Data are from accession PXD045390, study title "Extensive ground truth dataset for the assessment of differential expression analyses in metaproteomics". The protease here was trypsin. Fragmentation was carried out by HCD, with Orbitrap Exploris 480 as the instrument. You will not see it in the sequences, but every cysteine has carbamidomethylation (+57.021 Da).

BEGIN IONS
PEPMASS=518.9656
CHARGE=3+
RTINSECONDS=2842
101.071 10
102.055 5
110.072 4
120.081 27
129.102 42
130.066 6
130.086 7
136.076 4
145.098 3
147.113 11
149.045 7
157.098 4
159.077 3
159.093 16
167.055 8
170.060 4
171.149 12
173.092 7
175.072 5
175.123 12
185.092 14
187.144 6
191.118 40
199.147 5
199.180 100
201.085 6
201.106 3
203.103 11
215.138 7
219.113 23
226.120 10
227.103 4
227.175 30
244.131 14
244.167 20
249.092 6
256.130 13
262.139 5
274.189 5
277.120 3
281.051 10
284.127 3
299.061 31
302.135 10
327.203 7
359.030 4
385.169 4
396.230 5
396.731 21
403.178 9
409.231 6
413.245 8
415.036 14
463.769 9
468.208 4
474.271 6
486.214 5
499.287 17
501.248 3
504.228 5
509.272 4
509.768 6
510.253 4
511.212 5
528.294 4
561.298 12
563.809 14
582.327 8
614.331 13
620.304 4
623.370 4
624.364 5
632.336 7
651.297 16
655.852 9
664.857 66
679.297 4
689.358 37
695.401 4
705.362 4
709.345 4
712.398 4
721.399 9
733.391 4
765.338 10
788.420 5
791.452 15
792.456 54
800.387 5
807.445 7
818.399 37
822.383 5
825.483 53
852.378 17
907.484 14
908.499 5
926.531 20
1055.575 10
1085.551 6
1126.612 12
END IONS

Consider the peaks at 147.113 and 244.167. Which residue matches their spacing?
A residue mass of 97.053, that of proline (P), matches the observed gap of 97.054.

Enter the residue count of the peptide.
15 residues.

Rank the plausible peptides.
IITTAETPTKPSAPK
Certainty: 99%

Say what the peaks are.
147.113 is y1+, 244.167 is y2+, 499.287 is y5+, 825.483 is y8+, 413.245 is y8++, 926.531 is y9+, 463.769 is y9++, 1055.575 is y10+, 528.294 is y10++, 1126.612 is y11+, 563.809 is y11++, 614.331 is y12++, 664.857 is y13++, 721.399 is y14++, 227.175 is b2+, 129.102 is y1-H2O+, 130.086 is y1-NH3+, 655.852 is y13-H2O++, 199.180 is a2+, 256.130 is internal-PSA, 302.135 is internal-TAE, 327.203 is internal-PTK, 582.327 is internal-PTKPSA, 102.055 is imm. E

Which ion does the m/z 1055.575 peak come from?
You are looking at y10+ at m/z 1055.575, which corresponds to the last 10 residues (ETPTKPSAPK), charge 1+.

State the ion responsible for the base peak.
m/z 199.180: a2+, the first 2 residues (II), charge 1+, minus CO.

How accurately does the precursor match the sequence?
With a calculated m/z of 518.9628, the error comes to +5.5 ppm.

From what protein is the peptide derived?
non-specific protein-tyrosine kinase (PssP, Q1MD28, Rhizobium johnstonii), residues 435 to 449; the same sequence is also encoded elsewhere (other genes: 10).